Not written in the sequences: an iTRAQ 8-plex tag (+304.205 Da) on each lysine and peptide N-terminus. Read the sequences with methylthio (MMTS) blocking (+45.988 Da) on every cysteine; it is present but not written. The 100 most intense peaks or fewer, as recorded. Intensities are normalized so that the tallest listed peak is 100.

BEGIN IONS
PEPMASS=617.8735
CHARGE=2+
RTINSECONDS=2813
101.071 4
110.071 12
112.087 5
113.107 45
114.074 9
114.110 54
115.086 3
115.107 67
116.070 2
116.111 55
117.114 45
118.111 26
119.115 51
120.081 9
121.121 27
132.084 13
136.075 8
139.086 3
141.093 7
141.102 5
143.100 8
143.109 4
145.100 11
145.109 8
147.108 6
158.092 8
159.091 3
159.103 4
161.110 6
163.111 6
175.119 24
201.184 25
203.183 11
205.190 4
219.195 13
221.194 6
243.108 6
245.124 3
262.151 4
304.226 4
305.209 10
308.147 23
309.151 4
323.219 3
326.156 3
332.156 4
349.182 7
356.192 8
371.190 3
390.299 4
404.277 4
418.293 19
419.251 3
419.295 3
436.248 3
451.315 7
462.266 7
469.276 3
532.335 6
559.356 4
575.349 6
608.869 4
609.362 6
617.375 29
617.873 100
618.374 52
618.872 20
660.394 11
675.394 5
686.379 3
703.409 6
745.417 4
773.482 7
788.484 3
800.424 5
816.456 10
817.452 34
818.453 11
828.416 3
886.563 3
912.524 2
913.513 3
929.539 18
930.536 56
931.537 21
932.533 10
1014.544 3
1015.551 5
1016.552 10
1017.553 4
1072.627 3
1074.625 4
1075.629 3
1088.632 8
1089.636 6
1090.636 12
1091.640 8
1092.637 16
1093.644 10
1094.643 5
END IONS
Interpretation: INQLLSSR, strong; else INQLISSR, very weak
Calculated monoisotopic mass: 1233.7348 Da
Precursor mass error: -1.9 ppm
Intensity explained: 59%
Cleavages seen: 7 of 7
Precursor neutral mass: 1233.732 Da
Residues the ladder does not order: none
Assigned peaks (first sequence): {"617.873": "precursor²⁺", "115.107": "tag reporter", "116.111": "tag reporter", "114.110": "tag reporter", "618.374": "precursor²⁺ 13C", "119.115": "tag reporter", "113.107": "tag reporter", "117.114": "tag reporter", "817.452": "y7", "121.121": "tag reporter", "118.111": "tag reporter", "175.119": "y1", "618.872": "precursor²⁺ 13C2", "418.293": "b1", "818.453": "y7 13C", "660.394": "b3", "356.192": "int NQL", "158.092": "y1-NH3", "349.182": "y3", "462.266": "y4", "773.482": "b4", "703.409": "y6", "609.362": "precursor-NH3²⁺", "575.349": "y5", "532.335": "b2", "112.087": "immonium R-NH3", "800.424": "y7-NH3", "101.071": "immonium Q", "332.156": "y3-NH3", "262.151": "y2", "390.299": "a1", "608.869": "precursor-H2O²⁺", "886.563": "b5", "469.276": "int NQLL", "419.295": "b1 13C", "245.124": "y2-NH3", "686.379": "y6-NH3"}

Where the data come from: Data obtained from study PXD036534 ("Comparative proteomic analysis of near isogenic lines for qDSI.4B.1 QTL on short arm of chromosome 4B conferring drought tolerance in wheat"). Derived from Triticum aestivum. Digestion: trypsin. Run on Q Exactive HF.